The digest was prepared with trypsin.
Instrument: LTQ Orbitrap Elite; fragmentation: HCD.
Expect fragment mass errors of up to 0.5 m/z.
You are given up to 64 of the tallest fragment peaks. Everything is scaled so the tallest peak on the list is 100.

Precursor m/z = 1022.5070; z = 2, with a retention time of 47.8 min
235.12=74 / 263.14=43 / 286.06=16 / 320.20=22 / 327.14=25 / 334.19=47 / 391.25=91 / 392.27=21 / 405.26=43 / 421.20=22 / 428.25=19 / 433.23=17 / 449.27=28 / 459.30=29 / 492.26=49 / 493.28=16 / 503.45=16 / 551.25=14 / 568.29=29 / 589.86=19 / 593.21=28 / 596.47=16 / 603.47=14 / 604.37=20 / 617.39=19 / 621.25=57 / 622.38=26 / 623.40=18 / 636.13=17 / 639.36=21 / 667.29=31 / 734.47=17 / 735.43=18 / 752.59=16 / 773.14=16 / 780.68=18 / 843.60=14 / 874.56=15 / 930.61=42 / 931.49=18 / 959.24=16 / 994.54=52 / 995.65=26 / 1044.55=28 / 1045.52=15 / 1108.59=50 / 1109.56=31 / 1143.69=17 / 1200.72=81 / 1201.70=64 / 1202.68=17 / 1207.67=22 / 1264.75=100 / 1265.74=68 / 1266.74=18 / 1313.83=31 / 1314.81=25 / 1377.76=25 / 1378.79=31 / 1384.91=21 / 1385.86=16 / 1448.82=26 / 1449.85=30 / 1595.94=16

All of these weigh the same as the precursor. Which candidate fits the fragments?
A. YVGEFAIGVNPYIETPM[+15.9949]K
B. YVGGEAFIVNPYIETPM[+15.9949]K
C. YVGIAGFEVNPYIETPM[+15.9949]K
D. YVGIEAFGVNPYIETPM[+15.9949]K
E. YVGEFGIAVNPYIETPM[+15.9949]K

Choice A (YVGEFAIGVNPYIETPM[+15.9949]K). Ion types: b and y; matched: 18 for A, 10 for B, 11 for C, 13 for D and 15 for E.

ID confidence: confident, 99%
Peaks accounted for:
y11: 1264.75
y3: 391.25
a2: 235.12
y11 M+1: 1265.74
y5: 621.25
y8: 994.54
y9: 1108.59
y4: 492.26
b2: 263.14
b6: 667.29
y9 M+1: 1109.56
a5: 568.29
b4: 449.27
y13: 1448.82
y5 M+1: 622.38
y8 M+1: 995.65
y12: 1377.76
y10: 1207.67
b3: 320.20
a4: 421.20
a6: 639.36
y3 M+1: 392.27
y10^2 or y5-NH3: 604.37
y6: 734.47
y14: 1595.94
y4 M+1: 493.28